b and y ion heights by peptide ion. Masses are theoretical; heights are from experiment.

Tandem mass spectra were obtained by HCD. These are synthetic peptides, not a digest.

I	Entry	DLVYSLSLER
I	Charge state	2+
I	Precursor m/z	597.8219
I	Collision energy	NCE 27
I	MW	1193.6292
175.1190:2.5 [y1]
229.1183:64.3 [b2]
304.1616:2.2 [y2]
328.1867:25.7 [b3]
417.2456:3.1 [y3]
434.2322:1.3 [y7²⁺]
483.7664:2.0 [y8²⁺]
491.2500:2.0 [b4]
504.2776:15.4 [y4]
578.2820:1.3 [b5]
617.3617:11.6 [y5]
704.3937:45.4 [y6]
867.4570:100.0 [y7]
966.5255:27.6 [y8]

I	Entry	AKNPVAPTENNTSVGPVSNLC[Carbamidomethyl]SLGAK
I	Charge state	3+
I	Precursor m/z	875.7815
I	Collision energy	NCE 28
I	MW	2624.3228
147.1128:9.7 [y1]
200.1394:38.9 [b2]
218.1499:8.6 [y2]
275.1714:33.6 [y3]
314.1823:32.7 [b3]
388.2554:10.8 [y4]
411.2350:1.9 [b4]
454.7455:0.6 [b9²⁺]
475.2875:20.5 [y5]
510.3035:45.5 [b5]
511.7669:1.2 [b10²⁺]
524.7764:1.8 [y10²⁺]
568.7884:6.0 [b11²⁺]
573.3028:99.1 [y11²⁺]
581.3406:75.9 [b6]
601.8135:68.2 [y12²⁺]
619.3122:14.6 [b12²⁺]
635.3181:37.6 [y6]
651.3477:13.4 [y13²⁺]
662.8282:13.6 [b13²⁺]
678.3933:2.1 [b7]
694.8638:8.7 [y14²⁺]
712.3624:9.1 [b14²⁺]
740.8732:12.4 [b15²⁺]
748.4022:16.9 [y7]
789.3995:1.8 [b16²⁺]
838.9338:2.1 [b17²⁺]
862.4451:21.0 [y8]
908.4836:4.5 [b9]
949.4772:63.7 [y9]
996.0132:1.9 [b20²⁺]
1022.5266:3.9 [b10]
1023.0020:15.3 [y20²⁺]
1048.5455:10.7 [y10]
1058.5206:9.8 [y21²⁺]
1136.5695:5.1 [b11]
1145.5983:64.8 [y11]
1156.5812:3.9 [y23²⁺]
1202.6198:100.0 [y12]
1213.6027:1.2 [y24²⁺]
1237.6172:4.1 [b12]
1301.6882:19.0 [y13]
1324.6492:7.4 [b13]
1388.7202:15.0 [y14]
1423.7175:14.3 [b14]
1480.7390:12.2 [b15]
1489.7679:2.6 [y15]

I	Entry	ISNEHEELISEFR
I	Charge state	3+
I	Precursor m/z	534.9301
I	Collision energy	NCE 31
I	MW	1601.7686
175.1190:9.3 [y1]
201.1234:11.8 [b2]
226.1186:2.7 [y3²⁺]
269.6346:1.2 [y4²⁺]
322.1874:23.0 [y2]
326.1767:2.0 [y5²⁺]
355.6588:1.3 [b6²⁺]
420.1801:4.1 [b7²⁺]
451.2299:7.1 [y3]
476.7222:1.5 [b8²⁺]
538.2620:58.7 [y4]
580.2908:24.3 [y9²⁺]
644.8120:4.5 [y10²⁺]
651.3461:23.5 [y5]
701.8335:17.5 [y11²⁺]
710.3104:2.8 [b6]
745.3495:100.0 [y12²⁺]
764.4301:10.1 [y6]
839.3530:24.8 [b7]
893.4727:12.4 [y7]
952.4371:21.5 [b8]
1022.5153:15.4 [y8]
1159.5742:6.3 [y9]
1288.6168:1.2 [y10]

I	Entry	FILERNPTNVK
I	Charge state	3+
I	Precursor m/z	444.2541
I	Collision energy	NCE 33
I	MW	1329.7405
147.1128:49.3 [y1]
246.1812:11.6 [y2]
261.1598:9.4 [b2]
360.2242:3.5 [y3]
374.2438:3.8 [b3]
414.7379:5.9 [y7²⁺]
435.7452:2.3 [b7²⁺]
461.2718:4.3 [y4]
479.2592:14.6 [y8²⁺]
535.8013:100.0 [y9²⁺]
543.2905:4.5 [b9²⁺]
558.3246:6.3 [y5]
592.3433:20.2 [y10²⁺]
672.3675:2.6 [y6]
773.4304:3.6 [b6]
828.4686:2.1 [y7]
957.5112:1.3 [y8]

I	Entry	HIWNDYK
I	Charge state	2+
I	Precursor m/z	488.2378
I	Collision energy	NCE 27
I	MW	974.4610
147.1128:27.9 [y1]
251.1503:74.7 [b2]
276.1399:0.8 [b4²⁺]
310.1761:100.0 [y2]
333.6534:1.5 [b5²⁺]
419.7083:0.3 [y6²⁺]
425.2031:6.3 [y3]
437.2296:7.1 [b3]
539.2460:8.5 [y4]
666.2994:79.7 [b5]
725.3253:73.3 [y5]
829.3628:8.4 [b6]
838.4094:31.5 [y6]

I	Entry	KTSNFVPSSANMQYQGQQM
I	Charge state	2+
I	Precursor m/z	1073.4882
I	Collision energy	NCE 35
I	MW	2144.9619
150.0583:10.3 [y1]
230.1499:4.7 [b2]
278.1169:39.5 [y2]
317.1819:3.4 [b3]
406.1755:4.7 [y3]
431.2249:5.9 [b4]
463.1969:8.0 [y4]
567.2829:2.3 [b11²⁺]
578.2933:18.5 [b5]
591.2555:10.0 [y5]
632.8032:4.7 [b12²⁺]
677.3617:100.0 [b6]
754.3188:6.2 [y6]
774.4145:2.9 [b7]
778.3641:2.3 [b14²⁺]
861.4465:2.3 [b8]
948.4785:2.9 [b9]
1019.5156:7.2 [b10]
1133.5586:4.9 [b11]
1264.5990:4.2 [b12]
1392.6576:3.0 [b13]
1469.6147:4.3 [y13]

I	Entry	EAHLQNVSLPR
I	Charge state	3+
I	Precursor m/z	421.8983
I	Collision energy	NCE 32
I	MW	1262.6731
136.5895:1.1 [y2²⁺]
175.1190:18.1 [y1]
193.1315:1.0 [y3²⁺]
201.0870:0.5 [b2]
272.1717:29.1 [y2]
338.1459:11.8 [b3]
347.1694:1.1 [b6²⁺]
385.2558:17.2 [y3]
451.2299:7.3 [b4]
472.2878:100.0 [y4]
571.3562:5.7 [y5]
579.2885:11.3 [b5]
685.3992:2.7 [y6]
693.3315:21.1 [b6]
792.3999:1.4 [b7]
879.4319:0.6 [b8]

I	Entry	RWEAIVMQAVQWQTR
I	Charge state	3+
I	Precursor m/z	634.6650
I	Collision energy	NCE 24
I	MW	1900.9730
175.1190:14.9 [y1]
276.1666:17.4 [y2]
359.6852:5.6 [y5²⁺]
378.2136:11.2 [b6²⁺]
404.2252:16.3 [y3]
409.2194:11.6 [y6²⁺]
443.7338:20.6 [b7²⁺]
507.7631:29.1 [b8²⁺]
508.7672:4.2 [y8²⁺]
543.2817:92.1 [b9²⁺]
574.2875:9.7 [y9²⁺]
590.3045:62.2 [y4]
592.8159:10.3 [b10²⁺]
656.3515:49.7 [b5]
718.3631:89.9 [y5]
749.8848:3.0 [b12²⁺]
755.4199:100.0 [b6]
817.4315:54.8 [y6]
886.4604:34.7 [b7]
888.4686:50.5 [y7]
1014.5189:15.3 [b8]
1016.5272:23.4 [y8]
1085.5560:32.7 [b9]
1184.6245:9.0 [b10]

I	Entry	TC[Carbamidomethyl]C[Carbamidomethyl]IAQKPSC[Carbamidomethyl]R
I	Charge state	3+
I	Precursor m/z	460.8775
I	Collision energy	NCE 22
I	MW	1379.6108
175.1190:0.3 [y1]
260.1208:3.9 [y4²⁺]
262.0856:17.5 [b2]
324.1683:3.4 [y5²⁺]
388.1976:1.3 [y6²⁺]
422.1162:3.5 [b3]
422.1816:0.9 [y3]
423.7162:10.8 [y7²⁺]
431.6991:0.9 [b7²⁺]
480.2582:12.2 [y8²⁺]
519.2344:22.1 [y4]
535.2003:2.9 [b4]
560.2735:100.0 [y9²⁺]
606.2374:2.5 [b5]
640.2888:26.2 [y10²⁺]
647.3293:1.9 [y5]
734.2960:2.4 [b6]
775.3879:0.9 [y6]
846.4250:1.2 [y7]
862.3910:0.3 [b7]

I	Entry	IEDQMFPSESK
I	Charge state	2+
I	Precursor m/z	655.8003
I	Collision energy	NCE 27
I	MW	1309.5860
147.1128:5.0 [y1]
234.1448:12.1 [y2]
243.1339:56.0 [b2]
358.1609:15.4 [b3]
363.1874:2.9 [y3]
450.2195:6.9 [y4]
477.2235:1.4 [y8²⁺]
486.2195:12.3 [b4]
534.7369:1.6 [y9²⁺]
547.2722:100.0 [y5]
599.2582:4.2 [y10²⁺]
617.2599:10.0 [b5]
694.3406:59.7 [y6]
764.3284:7.7 [b6]
825.3811:38.8 [y7]
948.4131:1.4 [b8]
953.4397:13.7 [y8]
1068.4667:87.7 [y9]
1077.4557:1.1 [b9]
1197.5093:25.8 [y10]

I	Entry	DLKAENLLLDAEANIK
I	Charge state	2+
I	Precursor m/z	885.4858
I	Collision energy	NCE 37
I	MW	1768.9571
147.1128:58.5 [y1]
229.1183:35.1 [b2]
260.1969:49.1 [y2]
357.2133:49.8 [b3]
374.2398:66.2 [y3]
445.2769:100.0 [y4]
449.2556:10.0 [b8²⁺]
505.7977:5.1 [b9²⁺]
557.2930:58.6 [b5]
563.3112:7.2 [b10²⁺]
574.3195:38.1 [y5]
598.8297:1.2 [b11²⁺]
607.3430:1.7 [y11²⁺]
645.3566:74.0 [y6]
663.3510:2.4 [b12²⁺]
671.3359:15.2 [b6]
760.3835:54.5 [y7]
771.4303:10.3 [y14²⁺]
784.4199:30.2 [b7]
827.9724:1.0 [y15²⁺]
873.4677:54.3 [y8]
897.5040:24.3 [b8]
986.5517:43.7 [y9]
1010.5881:8.1 [b9]
1099.6357:17.7 [y10]
1125.6150:9.8 [b10]
1196.6521:7.0 [b11]
1213.6787:17.6 [y11]
1325.6947:5.8 [b12]
1342.7213:14.3 [y12]
1396.7318:5.0 [b13]
1413.7584:23.2 [y13]
1510.7748:2.6 [b14]
1541.8534:1.2 [y14]

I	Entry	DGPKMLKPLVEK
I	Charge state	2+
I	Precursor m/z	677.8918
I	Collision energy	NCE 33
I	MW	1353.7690
147.1128:40.6 [y1]
270.1085:5.8 [b3]
276.1554:26.6 [y2]
375.2238:22.8 [y3]
398.2034:6.4 [b4]
488.3079:3.3 [y4]
490.7835:4.5 [b9²⁺]
529.2439:20.9 [b5]
540.3177:4.4 [b10²⁺]
543.3412:6.4 [y9²⁺]
585.3607:40.1 [y5]
591.8676:19.7 [y10²⁺]
604.8390:9.1 [b11²⁺]
620.3783:100.0 [y11²⁺]
642.3279:27.9 [b6]
713.4556:18.3 [y6]
770.4229:13.9 [b7]
826.5397:23.5 [y7]
867.4757:5.2 [b8]
957.5801:30.1 [y8]
980.5598:7.8 [b9]
1079.6282:13.0 [b10]
1085.6752:7.2 [y9]
1208.6708:2.7 [b11]

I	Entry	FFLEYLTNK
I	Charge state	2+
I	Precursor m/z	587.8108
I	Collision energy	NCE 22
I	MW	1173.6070
147.1128:1.4 [y1]
261.1557:4.3 [y2]
295.1441:57.3 [b2]
362.2034:8.1 [y3]
408.2282:12.9 [b3]
440.7424:8.5 [y7²⁺]
475.2875:6.1 [y4]
514.2766:3.7 [y8²⁺]
537.2708:7.4 [b4]
638.3508:19.1 [y5]
700.3341:3.2 [b5]
767.3934:36.2 [y6]
813.4182:4.1 [b6]
880.4775:100.0 [y7]
914.4658:1.5 [b7]
1027.5459:10.1 [y8]